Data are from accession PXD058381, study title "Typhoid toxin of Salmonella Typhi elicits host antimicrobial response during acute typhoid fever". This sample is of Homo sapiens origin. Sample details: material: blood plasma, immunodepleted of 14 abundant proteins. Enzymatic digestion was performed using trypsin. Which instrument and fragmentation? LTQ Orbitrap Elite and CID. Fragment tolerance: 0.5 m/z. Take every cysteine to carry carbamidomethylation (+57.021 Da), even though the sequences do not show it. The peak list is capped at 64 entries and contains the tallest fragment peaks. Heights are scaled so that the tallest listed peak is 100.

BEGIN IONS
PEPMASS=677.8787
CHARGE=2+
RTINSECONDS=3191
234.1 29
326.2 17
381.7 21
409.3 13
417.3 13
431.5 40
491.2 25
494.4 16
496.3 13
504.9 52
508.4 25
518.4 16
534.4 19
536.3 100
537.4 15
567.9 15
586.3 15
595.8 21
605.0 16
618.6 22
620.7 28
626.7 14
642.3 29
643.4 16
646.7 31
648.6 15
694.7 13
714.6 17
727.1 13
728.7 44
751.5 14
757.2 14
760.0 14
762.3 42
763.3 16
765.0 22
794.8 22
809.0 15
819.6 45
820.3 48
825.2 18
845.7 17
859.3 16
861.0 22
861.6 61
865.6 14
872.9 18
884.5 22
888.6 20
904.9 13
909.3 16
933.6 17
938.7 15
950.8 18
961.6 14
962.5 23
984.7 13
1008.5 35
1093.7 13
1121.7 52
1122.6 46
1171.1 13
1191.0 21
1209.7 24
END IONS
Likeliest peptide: (fo)-RTHLPEVFLSK - fair, 70%; alternatively RT(fo)HLPEVFLSK - speculative, 5%
Peak annotations for the leading candidate: y2 at 234.1, b7 2+ at 431.5, y4 at 494.4, b8 2+ at 504.9, a4 at 508.4, b4-H2O at 518.4, b4 at 536.3, b4 isotope at 537.4, b6 at 762.3, b6 isotope at 763.3, y7 at 819.6, b7 at 861.6, b8 at 1008.5, b9 at 1121.7, b9 isotope at 1122.6